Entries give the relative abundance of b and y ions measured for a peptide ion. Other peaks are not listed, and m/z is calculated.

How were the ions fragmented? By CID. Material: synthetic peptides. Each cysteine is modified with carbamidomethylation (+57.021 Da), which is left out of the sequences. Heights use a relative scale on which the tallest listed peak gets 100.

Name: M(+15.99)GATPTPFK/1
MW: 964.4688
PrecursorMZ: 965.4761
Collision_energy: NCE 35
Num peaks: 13
276.101 1 b(3)
294.181 1 y(2)
377.149 7 b(4)
391.234 42 y(3)
474.202 4 b(5)
492.282 4 y(4)
575.249 14 b(6)
589.334 100 y(5)
672.302 8 b(7)
690.382 21 y(6)
761.419 9 y(7)
818.441 6 y(8)
819.371 11 b(8)

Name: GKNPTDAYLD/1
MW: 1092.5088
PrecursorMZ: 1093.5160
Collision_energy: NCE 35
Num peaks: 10
410.192 1 y(3)
498.267 3 b(5)
613.294 32 b(6)
684.331 19 b(7)
697.304 1 y(6)
794.357 43 y(7)
847.394 42 b(8)
908.400 11 y(8)
960.479 100 b(9)
1036.495 3 y(9)

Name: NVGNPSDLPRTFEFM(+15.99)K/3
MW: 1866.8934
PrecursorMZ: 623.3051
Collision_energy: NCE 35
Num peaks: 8
214.119 4 b(2)
271.140 1 b(3)
385.183 3 b(4)
536.268 1 y(8)++
592.810 2 y(9)++
742.366 30 y(12)++
799.388 10 y(13)++
827.898 100 y(14)++

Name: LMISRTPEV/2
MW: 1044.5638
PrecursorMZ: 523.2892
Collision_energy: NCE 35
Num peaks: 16
245.132 32 b(2)
247.129 4 y(2)
344.182 14 y(3)
344.685 6 y(6)++
358.216 8 b(3)
400.228 6 b(7)++
401.227 13 y(7)++
445.229 21 y(4)
464.750 100 b(8)++
466.747 10 y(8)++
601.349 13 b(5)
688.362 31 y(6)
702.397 20 b(6)
801.446 76 y(7)
928.492 8 b(8)
932.487 3 y(8)

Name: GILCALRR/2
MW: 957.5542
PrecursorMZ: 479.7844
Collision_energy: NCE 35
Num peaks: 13
171.113 15 b(2)
175.119 52 y(1)
284.197 15 b(3)
331.220 11 y(2)
338.190 17 y(5)++
394.732 52 y(6)++
444.228 16 b(4)
451.274 14 y(7)++
515.341 23 y(4)
628.349 7 b(6)
675.372 16 y(5)
784.450 100 b(7)
788.456 8 y(6)

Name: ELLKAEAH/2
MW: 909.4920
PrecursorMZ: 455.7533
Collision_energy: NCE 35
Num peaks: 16
156.077 81 y(1)
227.114 95 y(2)
242.660 16 b(4)++
243.134 48 b(2)
278.179 10 b(5)++
334.690 54 y(6)++
356.156 45 y(3)
378.219 62 b(7)++
391.232 56 y(7)++
427.194 95 y(4)
484.313 5 b(4)
555.350 81 b(5)
668.373 100 y(6)
684.393 71 b(6)
755.430 59 b(7)
781.457 3 y(7)

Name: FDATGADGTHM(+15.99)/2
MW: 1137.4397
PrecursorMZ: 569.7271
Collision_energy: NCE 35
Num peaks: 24
166.053 3 y(1)
263.103 43 b(2)
288.608 3 y(5)++
303.112 7 y(2)
334.140 23 b(3)
403.161 4 y(8)++
404.160 5 y(3)
435.187 25 b(4)
438.679 15 y(9)++
461.181 29 y(4)
487.204 11 b(10)++
492.209 8 b(5)
496.193 3 y(10)++
563.246 2 b(6)
576.208 15 y(5)
647.245 22 y(6)
678.273 13 b(7)
704.267 100 y(7)
735.294 2 b(8)
805.315 46 y(8)
836.342 2 b(9)
876.352 45 y(9)
973.401 8 b(10)
991.379 6 y(10)

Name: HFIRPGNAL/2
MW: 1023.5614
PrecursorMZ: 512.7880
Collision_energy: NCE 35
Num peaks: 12
285.135 53 b(2)
398.219 6 b(3)
411.722 6 b(7)++
444.259 1 y(8)++
447.241 39 b(8)++
471.256 14 y(5)
554.320 12 b(4)
627.357 18 y(6)
740.441 100 y(7)
822.437 2 b(7)
887.510 51 y(8)
893.474 1 b(8)

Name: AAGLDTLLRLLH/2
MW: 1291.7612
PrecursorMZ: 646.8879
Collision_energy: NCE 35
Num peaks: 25
200.103 2 b(3)
269.161 5 y(2)
313.187 2 b(4)
382.245 6 y(3)
382.761 3 y(6)++
428.214 8 b(5)
433.285 6 y(7)++
456.269 10 b(9)++
490.798 6 y(8)++
512.811 10 b(10)++
529.262 4 b(6)
538.346 20 y(4)
547.340 6 y(9)++
569.353 8 b(11)++
575.851 30 y(10)++
611.369 10 y(11)++
651.430 3 y(5)
755.430 4 b(8)
764.514 10 y(6)
865.562 22 y(7)
911.531 16 b(9)
980.589 21 y(8)
1024.615 19 b(10)
1137.699 100 b(11)
1150.694 2 y(10)

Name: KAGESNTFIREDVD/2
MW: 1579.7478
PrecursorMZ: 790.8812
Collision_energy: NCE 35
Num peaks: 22
386.203 3 b(4)
473.235 2 b(5)
552.793 4 b(10)++
587.278 2 b(6)
617.315 8 b(11)++
633.284 16 y(5)
674.828 100 b(12)++
688.326 5 b(7)
691.315 1 y(12)++
724.362 47 b(13)++
726.834 4 y(13)++
746.368 10 y(6)
835.394 4 b(8)
893.436 10 y(7)
948.479 10 b(9)
994.484 9 y(8)
1104.580 2 b(10)
1108.527 7 y(9)
1195.559 16 y(10)
1324.602 2 y(11)
1381.623 14 y(12)
1452.660 15 y(13)

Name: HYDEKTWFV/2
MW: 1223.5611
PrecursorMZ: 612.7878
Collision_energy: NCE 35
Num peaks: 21
265.155 30 y(2)
273.103 25 b(4)++
301.130 61 b(2)
387.674 3 b(6)++
405.213 2 y(6)++
416.156 20 b(3)
451.234 7 y(3)
462.727 2 y(7)++
480.714 24 b(7)++
544.258 2 y(8)++
545.199 90 b(4)
552.282 4 y(4)
554.248 100 b(8)++
673.294 30 b(5)
680.377 6 y(5)
774.342 13 b(6)
809.419 19 y(6)
924.446 69 y(7)
960.421 34 b(7)
1087.510 38 y(8)
1107.489 2 b(8)

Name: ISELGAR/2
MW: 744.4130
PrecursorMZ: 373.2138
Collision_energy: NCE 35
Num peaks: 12
175.119 3 y(1)
201.123 36 b(2)
246.156 2 y(2)
273.156 1 y(5)++
303.178 39 y(3)
316.672 2 y(6)++
330.166 14 b(3)
416.262 53 y(4)
443.250 13 b(4)
545.304 100 y(5)
571.309 1 b(6)
632.336 59 y(6)

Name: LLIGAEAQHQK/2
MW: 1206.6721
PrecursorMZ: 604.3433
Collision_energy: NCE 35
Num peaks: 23
227.175 16 b(2)
275.171 6 y(2)
340.259 2 b(3)
370.688 2 y(6)++
397.281 2 b(4)
406.206 3 y(7)++
412.230 10 y(3)
434.717 17 y(8)++
468.318 3 b(5)
491.259 100 y(9)++
531.291 1 b(10)++
540.289 7 y(4)
547.801 13 y(10)++
597.361 2 b(6)
611.326 9 y(5)
668.398 2 b(7)
740.369 17 y(6)
796.456 3 b(8)
811.406 11 y(7)
868.427 45 y(8)
933.515 15 b(9)
981.511 21 y(9)
1061.574 5 b(10)